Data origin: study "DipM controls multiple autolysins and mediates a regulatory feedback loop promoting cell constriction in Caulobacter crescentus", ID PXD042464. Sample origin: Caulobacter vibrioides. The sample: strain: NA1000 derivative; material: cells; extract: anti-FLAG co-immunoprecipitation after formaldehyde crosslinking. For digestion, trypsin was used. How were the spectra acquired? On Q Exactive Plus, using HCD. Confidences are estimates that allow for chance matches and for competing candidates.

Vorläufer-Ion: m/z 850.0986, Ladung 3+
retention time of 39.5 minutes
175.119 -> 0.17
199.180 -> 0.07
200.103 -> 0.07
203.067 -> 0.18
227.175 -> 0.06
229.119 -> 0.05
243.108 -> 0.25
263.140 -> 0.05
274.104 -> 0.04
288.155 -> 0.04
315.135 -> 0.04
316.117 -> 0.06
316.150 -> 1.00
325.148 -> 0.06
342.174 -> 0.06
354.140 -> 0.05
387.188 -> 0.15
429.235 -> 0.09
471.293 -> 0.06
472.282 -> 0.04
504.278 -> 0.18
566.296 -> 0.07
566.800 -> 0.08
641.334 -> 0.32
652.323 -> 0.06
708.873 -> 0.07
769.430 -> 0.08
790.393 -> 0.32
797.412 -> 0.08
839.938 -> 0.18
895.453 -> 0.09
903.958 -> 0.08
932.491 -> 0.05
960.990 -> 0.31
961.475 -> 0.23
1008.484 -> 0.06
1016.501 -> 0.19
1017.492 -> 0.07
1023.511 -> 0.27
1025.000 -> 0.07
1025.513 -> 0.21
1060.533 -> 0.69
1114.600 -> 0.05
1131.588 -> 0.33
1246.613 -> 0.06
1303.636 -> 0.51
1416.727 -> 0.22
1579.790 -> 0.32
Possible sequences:
- SDLLAQNQVYLGDAGAYKHSLER (confident, 99%)
Modifications: none | Precursor error: +0.9 ppm | Share of listed intensity explained: 81% | Bond coverage: 18 of 22 | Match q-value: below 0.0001 | Measured neutral mass: 2547.274 Da | Order taken from the database: S1-D2, G15-A16, S20-E22
Peak assignments:
| m/z | ion |
|---|---|
| 175.119 | y1 |
| 199.180 | int. LL-CO |
| 200.103 | int. AQ |
| 203.067 | b2 |
| 227.175 | int. LL |
| 229.119 | int. DL |
| 243.108 | int. QN |
| 263.140 | int. VY |
| 288.155 | a3 |
| 316.150 | b3 |
| 342.174 | int. NQV |
| 429.235 | b4 |
| 504.278 | y4 |
| 566.296 | y10++ |
| 566.800 | y10++ M+1 |
| 641.334 | y5 |
| 652.323 | y12++ |
| 708.873 | y13++ |
| 769.430 | y6 |
| 790.393 | y14++ |
| 839.938 | y15++ |
| 895.453 | y16-NH3++ |
| 903.958 | y16++ |
| 932.491 | y7 |
| 960.990 | y17++ |
| 1016.501 | y18-NH3++ |
| 1025.000 | y18++ |
| 1060.533 | y9 |
| 1131.588 | y10 |
| 1246.613 | y11 |
| 1303.636 | y12 |
| 1416.727 | y13 |
| 1579.790 | y14 |